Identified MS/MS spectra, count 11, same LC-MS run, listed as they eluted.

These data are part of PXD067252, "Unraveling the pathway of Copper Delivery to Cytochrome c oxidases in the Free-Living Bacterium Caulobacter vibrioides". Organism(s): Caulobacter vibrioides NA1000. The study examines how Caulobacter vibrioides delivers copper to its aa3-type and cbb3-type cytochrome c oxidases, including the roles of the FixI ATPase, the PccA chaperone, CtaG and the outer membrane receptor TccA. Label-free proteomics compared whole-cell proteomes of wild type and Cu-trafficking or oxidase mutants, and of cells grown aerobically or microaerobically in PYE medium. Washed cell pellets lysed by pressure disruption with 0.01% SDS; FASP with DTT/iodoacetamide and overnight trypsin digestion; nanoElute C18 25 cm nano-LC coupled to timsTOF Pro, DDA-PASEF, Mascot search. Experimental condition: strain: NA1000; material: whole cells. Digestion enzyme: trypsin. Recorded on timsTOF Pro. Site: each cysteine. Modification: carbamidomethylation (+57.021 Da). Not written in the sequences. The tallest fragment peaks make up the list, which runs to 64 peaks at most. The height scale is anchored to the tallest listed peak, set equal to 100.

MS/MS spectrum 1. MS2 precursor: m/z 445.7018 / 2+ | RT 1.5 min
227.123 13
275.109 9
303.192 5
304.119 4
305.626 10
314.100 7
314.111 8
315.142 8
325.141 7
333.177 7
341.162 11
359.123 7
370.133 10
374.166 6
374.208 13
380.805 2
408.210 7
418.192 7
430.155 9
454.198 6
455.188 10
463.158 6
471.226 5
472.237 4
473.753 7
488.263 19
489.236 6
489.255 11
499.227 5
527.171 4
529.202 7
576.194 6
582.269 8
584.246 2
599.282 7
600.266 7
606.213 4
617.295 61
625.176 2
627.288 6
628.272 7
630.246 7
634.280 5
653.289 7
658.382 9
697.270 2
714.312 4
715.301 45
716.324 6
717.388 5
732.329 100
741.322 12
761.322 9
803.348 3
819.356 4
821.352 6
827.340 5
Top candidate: SADENAQR - 99%
Theoretical neutral mass: 889.3890 Da | Bond coverage: 4 of 7 | Protein: Pyocin large subunit family protein (CCNA_03826, A0A0H3CE66)
Fragment matches:
mz,ion
374.208,y3
430.155,internal ADEN
471.226,y4-NH3
488.263,y4
599.282,y5-H2O
600.266,y5-NH3
617.295,y5
714.312,y6-H2O
715.301,y6-NH3
732.329,y6

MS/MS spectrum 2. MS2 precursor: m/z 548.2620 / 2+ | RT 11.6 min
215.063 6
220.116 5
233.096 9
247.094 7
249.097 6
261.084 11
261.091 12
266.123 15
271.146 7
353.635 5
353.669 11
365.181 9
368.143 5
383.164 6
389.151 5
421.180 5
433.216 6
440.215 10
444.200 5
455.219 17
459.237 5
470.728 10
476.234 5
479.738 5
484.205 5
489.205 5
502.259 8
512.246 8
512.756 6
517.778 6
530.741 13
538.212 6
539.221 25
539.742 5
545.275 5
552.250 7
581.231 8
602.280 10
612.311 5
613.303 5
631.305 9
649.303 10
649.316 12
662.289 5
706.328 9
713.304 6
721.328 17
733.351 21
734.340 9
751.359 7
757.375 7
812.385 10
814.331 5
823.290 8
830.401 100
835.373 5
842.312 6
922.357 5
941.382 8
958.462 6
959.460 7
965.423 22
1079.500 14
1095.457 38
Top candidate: HQPSVDQER - 90%
Theoretical neutral mass: 1094.5105 Da | Bond coverage: 3 of 8 | Protein: RNA polymerase sigma factor, SigJ family (CCNA_03375, A0A0H3CBF5)
Fragment matches:
mz,ion
249.097,b2-NH3
266.123,b2
470.728,y8-H2O^2
479.738,y8^2
733.351,y6
812.385,y7-H2O
830.401,y7
958.462,y8
959.460,y8 isotope

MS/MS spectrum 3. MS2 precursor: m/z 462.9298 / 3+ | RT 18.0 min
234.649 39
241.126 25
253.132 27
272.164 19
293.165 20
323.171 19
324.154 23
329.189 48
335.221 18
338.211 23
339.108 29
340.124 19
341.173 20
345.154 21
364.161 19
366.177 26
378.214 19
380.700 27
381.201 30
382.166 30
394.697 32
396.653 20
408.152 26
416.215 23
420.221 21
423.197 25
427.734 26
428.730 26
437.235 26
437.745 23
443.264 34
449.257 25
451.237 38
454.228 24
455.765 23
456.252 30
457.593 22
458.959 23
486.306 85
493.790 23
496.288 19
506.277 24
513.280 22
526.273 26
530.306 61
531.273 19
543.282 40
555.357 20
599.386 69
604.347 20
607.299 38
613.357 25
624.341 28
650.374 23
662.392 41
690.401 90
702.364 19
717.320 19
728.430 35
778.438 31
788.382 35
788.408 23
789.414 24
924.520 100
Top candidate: SGTRKEELITPR - 90%
Theoretical neutral mass: 1385.7627 Da | Bond coverage: 5 of 11 | Protein: Transcription termination factor Rho (rho, A0A0H3CG88)
Fragment matches:
mz,ion
234.649,y4-H2O^2
394.697,b7^2
451.237,b8^2
486.306,y4
513.280,b5-NH3
530.306,b5
599.386,y5
613.357,y10-NH3^2
650.374,y11^2
728.430,y6
788.382,b7

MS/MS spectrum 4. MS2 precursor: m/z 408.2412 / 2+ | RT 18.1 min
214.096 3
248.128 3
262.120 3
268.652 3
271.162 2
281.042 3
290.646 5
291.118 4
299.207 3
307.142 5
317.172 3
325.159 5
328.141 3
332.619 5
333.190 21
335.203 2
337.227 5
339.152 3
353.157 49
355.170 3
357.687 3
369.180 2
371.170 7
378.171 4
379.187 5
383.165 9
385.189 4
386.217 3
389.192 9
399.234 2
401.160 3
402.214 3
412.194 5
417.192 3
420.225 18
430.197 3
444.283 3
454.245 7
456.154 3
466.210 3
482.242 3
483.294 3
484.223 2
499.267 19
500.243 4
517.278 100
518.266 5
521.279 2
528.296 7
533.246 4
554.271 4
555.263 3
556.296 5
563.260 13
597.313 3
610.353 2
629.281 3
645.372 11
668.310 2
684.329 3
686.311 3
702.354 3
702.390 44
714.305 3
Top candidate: LGKPSWK - 99%
Theoretical neutral mass: 814.4701 Da | Bond coverage: 5 of 6 | Protein: Deoxyguanosinetriphosphate triphosphohydrolase-like protein (CCNA_02087, B8GX62)
Fragment matches:
mz,ion
299.207,b3
333.190,y2
371.170,internal PSW
399.234,precursor-H2O^2
402.214,y3-H2O
420.225,y3
483.294,b5
499.267,y4-H2O
500.243,y4-NH3
517.278,y4
645.372,y5
702.390,y6

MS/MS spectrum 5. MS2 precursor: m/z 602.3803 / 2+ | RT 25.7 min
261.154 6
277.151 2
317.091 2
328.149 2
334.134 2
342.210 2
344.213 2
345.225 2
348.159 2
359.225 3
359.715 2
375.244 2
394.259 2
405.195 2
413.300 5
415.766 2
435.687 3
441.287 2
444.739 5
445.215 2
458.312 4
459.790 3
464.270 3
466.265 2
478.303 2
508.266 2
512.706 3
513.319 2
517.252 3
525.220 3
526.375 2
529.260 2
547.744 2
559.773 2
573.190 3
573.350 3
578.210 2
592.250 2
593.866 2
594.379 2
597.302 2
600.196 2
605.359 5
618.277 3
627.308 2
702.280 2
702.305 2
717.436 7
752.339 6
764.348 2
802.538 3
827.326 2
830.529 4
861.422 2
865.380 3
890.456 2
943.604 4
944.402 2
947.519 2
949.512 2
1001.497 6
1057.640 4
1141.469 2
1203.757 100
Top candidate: RKGVIYIINK - 90%
Theoretical neutral mass: 1202.7499 Da | Bond coverage: 5 of 9 | Protein: Large ribosomal subunit protein bL36 (rpmJ, B8H4S1)
Fragment matches:
mz,ion
261.154,y2
359.225,b6^2
415.766,b7^2
441.287,b4
593.866,precursor-NH3^2
717.436,b6
830.529,b7
943.604,b8
1057.640,b9
1203.757,precursor

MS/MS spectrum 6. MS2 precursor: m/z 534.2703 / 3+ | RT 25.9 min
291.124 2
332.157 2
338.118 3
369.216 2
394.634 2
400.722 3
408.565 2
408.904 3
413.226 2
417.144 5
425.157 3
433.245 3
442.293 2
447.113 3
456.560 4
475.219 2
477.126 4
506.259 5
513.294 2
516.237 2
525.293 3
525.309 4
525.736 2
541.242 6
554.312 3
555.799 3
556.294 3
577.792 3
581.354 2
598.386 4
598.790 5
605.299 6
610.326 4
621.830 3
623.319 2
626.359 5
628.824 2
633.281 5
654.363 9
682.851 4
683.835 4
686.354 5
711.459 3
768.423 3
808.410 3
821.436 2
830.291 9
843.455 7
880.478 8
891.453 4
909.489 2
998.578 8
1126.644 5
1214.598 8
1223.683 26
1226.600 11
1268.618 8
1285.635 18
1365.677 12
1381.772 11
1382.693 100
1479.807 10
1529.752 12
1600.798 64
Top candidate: AFPAWADRPREER - 90%
Theoretical neutral mass: 1599.7906 Da | Bond coverage: 5 of 12 | Protein: N-succinylglutamate 5-semialdehyde dehydrogenase 2 (astD2, Q9A7W2)
Fragment matches:
mz,ion
541.242,internal PAWAD
598.790,y9-H2O^2
682.851,y11-H2O^2
686.354,y5
1214.598,y9
1268.618,y10-NH3
1285.635,y10
1365.677,y11-NH3
1382.693,y11
1529.752,y12
1600.798,precursor

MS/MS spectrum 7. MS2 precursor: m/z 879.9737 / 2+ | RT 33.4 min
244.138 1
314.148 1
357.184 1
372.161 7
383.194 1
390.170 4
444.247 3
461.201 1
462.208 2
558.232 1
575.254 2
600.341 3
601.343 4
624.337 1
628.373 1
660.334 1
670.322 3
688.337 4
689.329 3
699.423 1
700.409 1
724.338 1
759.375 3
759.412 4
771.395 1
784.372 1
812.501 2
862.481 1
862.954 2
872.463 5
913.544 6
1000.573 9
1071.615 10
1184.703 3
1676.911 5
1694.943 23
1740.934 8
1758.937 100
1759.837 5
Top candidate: EIM(+15.99)ANLASTIVRPEAK - 99%
Theoretical neutral mass: 1757.9346 Da | Bond coverage: 11 of 15 | Protein: DUF4136 domain-containing protein (CCNA_00124, A0A0H3C597)
Fragment matches:
mz,ion
372.161,b3-H2O
390.170,b3
444.247,y4
461.201,b4
558.232,b5-NH3
575.254,b5
600.341,y5
624.337,b6-CH4SO
670.322,b6-H2O
688.337,b6
699.423,y6
759.375,b7
771.395,b14^2
812.501,y7
913.544,y8
1000.573,y9
1071.615,y10
1184.703,y11
1758.937,precursor

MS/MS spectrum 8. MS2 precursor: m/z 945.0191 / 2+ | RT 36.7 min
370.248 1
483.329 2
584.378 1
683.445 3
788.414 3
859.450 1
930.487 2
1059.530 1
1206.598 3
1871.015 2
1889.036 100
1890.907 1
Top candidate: KQLLTVFEAAGPTSEVAK - 90%
Theoretical neutral mass: 1888.0306 Da | Bond coverage: 8 of 17 | Protein: Thioredoxin (CCNA_00109, A0A0H3C5Z7)
Fragment matches:
mz,ion
370.248,b3
483.329,b4
584.378,b5
683.445,b6
788.414,y8
859.450,y9
930.487,y10
1059.530,y11
1206.598,y12
1889.036,precursor

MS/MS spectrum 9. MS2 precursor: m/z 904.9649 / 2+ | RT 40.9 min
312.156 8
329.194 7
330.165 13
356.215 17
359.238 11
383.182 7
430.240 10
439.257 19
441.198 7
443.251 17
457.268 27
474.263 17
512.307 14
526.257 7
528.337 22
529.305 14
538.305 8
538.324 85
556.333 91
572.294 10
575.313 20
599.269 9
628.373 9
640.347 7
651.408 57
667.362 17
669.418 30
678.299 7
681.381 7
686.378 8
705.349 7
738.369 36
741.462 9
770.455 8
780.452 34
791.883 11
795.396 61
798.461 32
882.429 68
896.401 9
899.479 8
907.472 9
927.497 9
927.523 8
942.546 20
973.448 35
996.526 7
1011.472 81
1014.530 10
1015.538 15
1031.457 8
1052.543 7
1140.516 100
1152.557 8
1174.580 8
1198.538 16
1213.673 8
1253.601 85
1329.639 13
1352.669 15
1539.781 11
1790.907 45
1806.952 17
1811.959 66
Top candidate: LLETVLEESGYTDALR - 99%
Theoretical neutral mass: 1807.9204 Da | Bond coverage: 12 of 15 | Protein: DNA 3'-5' helicase (uvrD, A0A0H3C7U0)
Fragment matches:
mz,ion
312.156,internal ETV-H2O
330.165,internal ETV
356.215,b3
359.238,y3
439.257,b4-H2O
443.251,internal LETV
457.268,b4
474.263,y4
528.337,a5
538.324,b5-H2O
556.333,b5
575.313,y5
651.408,b6-H2O
669.418,b6
738.369,y6
780.452,b7-H2O
791.883,y14^2
795.396,y7
798.461,b7
882.429,y8
927.497,b8
996.526,b9-H2O
1011.472,y9
1014.530,b9
1140.516,y10
1253.601,y11
1352.669,y12

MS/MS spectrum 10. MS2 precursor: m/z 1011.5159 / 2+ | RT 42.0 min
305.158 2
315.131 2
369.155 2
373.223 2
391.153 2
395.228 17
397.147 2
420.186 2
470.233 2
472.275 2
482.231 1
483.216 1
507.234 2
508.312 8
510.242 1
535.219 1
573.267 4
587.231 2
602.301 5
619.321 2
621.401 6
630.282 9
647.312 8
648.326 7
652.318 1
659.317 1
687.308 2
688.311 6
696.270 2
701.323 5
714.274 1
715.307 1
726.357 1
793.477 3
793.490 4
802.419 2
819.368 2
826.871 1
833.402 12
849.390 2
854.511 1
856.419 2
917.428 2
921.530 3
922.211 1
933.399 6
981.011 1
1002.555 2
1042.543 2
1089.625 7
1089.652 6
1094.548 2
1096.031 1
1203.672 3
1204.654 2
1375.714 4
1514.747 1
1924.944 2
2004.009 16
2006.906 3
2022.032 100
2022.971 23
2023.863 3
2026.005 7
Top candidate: AGGFSNLGDNPAQTAILTFK - 90%
Theoretical neutral mass: 2021.0218 Da | Bond coverage: 9 of 19 | Protein: SbsA Ig-like domain-containing protein (CCNA_01080, A0A0H3C5H9)
Fragment matches:
mz,ion
395.228,y3
420.186,b5
508.312,y4
619.321,a7
621.401,y5
630.282,b7-NH3
647.312,b7
687.308,b8-NH3
793.477,y7
819.368,b9
921.530,y8
933.399,b10
1089.625,y10
1203.672,y11
1375.714,y13
2022.032,precursor

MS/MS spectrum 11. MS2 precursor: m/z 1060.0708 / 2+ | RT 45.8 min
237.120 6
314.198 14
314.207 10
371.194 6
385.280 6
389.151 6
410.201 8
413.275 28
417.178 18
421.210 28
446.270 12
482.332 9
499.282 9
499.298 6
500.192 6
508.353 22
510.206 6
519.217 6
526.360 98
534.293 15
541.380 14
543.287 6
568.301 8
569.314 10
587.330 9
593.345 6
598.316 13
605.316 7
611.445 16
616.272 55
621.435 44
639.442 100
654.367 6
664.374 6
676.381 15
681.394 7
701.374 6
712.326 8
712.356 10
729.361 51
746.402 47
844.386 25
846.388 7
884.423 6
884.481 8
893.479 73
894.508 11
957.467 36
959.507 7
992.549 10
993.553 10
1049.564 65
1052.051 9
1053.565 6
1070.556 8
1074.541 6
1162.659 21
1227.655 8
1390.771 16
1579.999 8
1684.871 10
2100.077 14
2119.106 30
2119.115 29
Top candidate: GEMVQALDILGVFATQATVR - 90%
Theoretical neutral mass: 2118.1143 Da | Bond coverage: 10 of 19 | Protein: Glutamate racemase (murI, A0A0H3CCL4)
Fragment matches:
mz,ion
417.178,b4
446.270,y4
616.272,b6
712.326,b7-NH3
729.361,b7
746.402,y7
844.386,b8
893.479,y8
957.467,b9
992.549,y9
993.553,y9 isotope
1049.564,y10
1070.556,b10
1162.659,y11
1390.771,y13
2119.115,precursor